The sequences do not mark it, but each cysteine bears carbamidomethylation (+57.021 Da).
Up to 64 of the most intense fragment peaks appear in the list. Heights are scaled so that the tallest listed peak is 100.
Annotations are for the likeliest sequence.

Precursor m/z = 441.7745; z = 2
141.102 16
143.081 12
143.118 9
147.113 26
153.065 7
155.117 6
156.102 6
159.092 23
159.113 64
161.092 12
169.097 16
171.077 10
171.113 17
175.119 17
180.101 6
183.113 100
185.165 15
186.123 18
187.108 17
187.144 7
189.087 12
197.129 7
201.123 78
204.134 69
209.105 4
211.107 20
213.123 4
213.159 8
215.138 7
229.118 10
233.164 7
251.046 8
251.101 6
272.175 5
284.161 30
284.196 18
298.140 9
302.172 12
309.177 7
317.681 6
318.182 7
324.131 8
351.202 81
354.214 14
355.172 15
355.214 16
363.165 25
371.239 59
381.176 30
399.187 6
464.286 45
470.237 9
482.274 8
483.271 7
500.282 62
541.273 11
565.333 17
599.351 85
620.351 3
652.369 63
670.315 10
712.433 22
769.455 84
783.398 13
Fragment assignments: 175.12 = y1 +R, 371.24 = y3 +PV, 500.28 = y4 +E, 599.35 = y5 +V, 712.43 = y6 +L, 769.46 = y7 +G, 171.11 = b2 +LG, 284.20 = b3 +L, 354.21 = y3-NH3, 482.27 = y4-H2O, 143.12 = a2
Peptide call: LGLVEPVR, probability 99%
Modified residues: none
Chemical formula: C40H71N11O11
Calculated mass: 881.5335 Da
Bonds covered: 6 of 7
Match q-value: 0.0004
Order taken from the database: P6-V7
Further peaks fit a co-eluting peptide: EVSTLFGK [z=2] - 147.11 = y1, 204.13 = y2, 229.12 = b2, 351.20 = y3, 464.29 = y4, 565.33 = y5, 652.37 = y6

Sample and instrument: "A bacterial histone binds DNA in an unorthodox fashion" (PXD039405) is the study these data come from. Sample conditions: organism: Bdellovibrio bacteriovorus; material: cells; extract: whole cell extract; method: Q Exactive, HCD, 120 min gradient. Digestion enzyme: trypsin. Fragmented by HCD.